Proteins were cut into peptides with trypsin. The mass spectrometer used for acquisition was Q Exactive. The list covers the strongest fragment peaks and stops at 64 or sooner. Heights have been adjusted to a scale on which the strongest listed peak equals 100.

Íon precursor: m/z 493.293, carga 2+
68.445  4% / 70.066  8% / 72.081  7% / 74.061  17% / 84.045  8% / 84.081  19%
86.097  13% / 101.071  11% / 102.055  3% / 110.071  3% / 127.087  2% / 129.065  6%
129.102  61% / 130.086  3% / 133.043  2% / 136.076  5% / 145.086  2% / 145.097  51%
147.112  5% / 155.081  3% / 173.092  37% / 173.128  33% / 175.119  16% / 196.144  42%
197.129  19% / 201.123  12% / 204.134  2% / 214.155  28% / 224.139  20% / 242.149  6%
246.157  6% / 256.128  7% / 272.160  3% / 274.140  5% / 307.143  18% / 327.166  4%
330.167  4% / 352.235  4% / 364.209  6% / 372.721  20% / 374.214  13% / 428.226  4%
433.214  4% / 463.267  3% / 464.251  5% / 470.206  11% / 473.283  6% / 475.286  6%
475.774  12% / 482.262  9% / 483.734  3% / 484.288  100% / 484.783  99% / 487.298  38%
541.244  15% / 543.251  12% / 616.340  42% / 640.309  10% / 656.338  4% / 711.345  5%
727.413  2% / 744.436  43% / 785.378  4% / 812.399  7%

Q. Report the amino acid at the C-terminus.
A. Residue: arginine (R).

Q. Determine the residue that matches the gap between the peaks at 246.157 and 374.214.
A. Here the gap is 128.057, a match for glutamine (Q) with its residue mass of 128.059.

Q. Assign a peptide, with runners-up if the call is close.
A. QIKELQAR
Assignment confidence: 99%

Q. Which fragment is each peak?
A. precursor-H2O++ = 484.288 | precursor-NH3++ = 484.783 | y6 = 744.436 | y5 = 616.340 | y4 = 487.298 | a2 = 214.155 | b2-H2O = 224.139 | y6++ = 372.721 | Imm-K-NH3 = 84.081 | y1 = 175.119 | Imm-L/I = 86.097 | y3 = 374.214 | a1 = 101.071 | b4-NH3 = 482.262 | Imm-E-H2O = 84.045 | b2 = 242.149 | y2 = 246.157 | y6-NH3++ = 364.209 | b3-H2O = 352.235 | Imm-E = 102.055 | y6-NH3 = 727.413
Likely interfering peptide: TATAVAYC[+57.0215]K, charge 2, m/z 492.74; its peaks: y1 = 147.112 | b2 = 173.092 | b3 = 274.140 | y2 = 307.143 | y3 = 470.206 | y4 = 541.244 | y5 = 640.309 | y6 = 711.345 | y7 = 812.399